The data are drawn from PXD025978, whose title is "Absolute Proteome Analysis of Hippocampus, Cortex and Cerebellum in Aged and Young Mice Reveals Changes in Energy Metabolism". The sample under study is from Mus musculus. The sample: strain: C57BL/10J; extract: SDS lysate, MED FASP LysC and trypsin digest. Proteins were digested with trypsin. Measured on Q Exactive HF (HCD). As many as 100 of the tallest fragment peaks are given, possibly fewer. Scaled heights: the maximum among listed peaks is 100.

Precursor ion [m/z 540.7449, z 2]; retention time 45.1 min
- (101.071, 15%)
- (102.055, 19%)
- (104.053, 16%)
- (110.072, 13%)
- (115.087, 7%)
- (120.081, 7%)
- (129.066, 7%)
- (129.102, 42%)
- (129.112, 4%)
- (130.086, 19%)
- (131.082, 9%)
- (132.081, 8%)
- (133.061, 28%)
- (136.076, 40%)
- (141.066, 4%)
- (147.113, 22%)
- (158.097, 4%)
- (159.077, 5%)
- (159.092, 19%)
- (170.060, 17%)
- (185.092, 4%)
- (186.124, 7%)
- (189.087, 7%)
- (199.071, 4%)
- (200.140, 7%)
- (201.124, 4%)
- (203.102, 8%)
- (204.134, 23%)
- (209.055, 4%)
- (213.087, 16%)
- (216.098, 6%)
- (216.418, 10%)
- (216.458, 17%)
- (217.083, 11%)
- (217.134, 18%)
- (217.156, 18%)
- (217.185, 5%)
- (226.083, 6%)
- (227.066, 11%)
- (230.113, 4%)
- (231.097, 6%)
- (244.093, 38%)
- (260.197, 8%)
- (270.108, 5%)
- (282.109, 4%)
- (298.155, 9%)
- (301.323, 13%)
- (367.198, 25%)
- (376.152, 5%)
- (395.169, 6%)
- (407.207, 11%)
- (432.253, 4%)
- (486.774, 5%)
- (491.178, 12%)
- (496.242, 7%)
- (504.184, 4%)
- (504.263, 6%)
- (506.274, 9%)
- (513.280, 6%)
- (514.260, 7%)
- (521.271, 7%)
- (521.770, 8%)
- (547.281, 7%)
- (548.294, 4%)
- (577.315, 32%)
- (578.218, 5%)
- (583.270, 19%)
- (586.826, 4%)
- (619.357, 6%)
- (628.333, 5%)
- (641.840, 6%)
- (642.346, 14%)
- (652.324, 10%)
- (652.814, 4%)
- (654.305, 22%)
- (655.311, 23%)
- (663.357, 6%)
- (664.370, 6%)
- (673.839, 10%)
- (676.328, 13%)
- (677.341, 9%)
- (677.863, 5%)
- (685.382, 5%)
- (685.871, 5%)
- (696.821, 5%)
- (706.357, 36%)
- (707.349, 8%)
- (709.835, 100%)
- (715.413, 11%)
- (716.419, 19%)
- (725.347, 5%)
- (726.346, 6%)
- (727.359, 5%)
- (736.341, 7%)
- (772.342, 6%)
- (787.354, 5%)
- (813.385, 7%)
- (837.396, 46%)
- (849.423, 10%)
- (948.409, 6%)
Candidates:
1. DQMEAVRTM	0.99
Modifications: none; Share of listed intensity explained: 21%; Cleavages seen: 5 of 8; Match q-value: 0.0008; Taxon: Mus musculus; Neutral mass: 1079.475 Da; Peptide ends: one end was not made by the enzyme; Order not shown by the fragments: D1-Q2, R7-M9
Peak labels: y7 at 837.396, b2 at 244.093, y6 at 706.357, y5 at 577.315, immonium E at 102.055, immonium M at 104.053, immonium Q at 101.071, b2-NH3 at 227.066, y3 at 407.207, y4 at 506.274, b2-H2O at 226.083, a2 at 216.098, immonium R at 129.112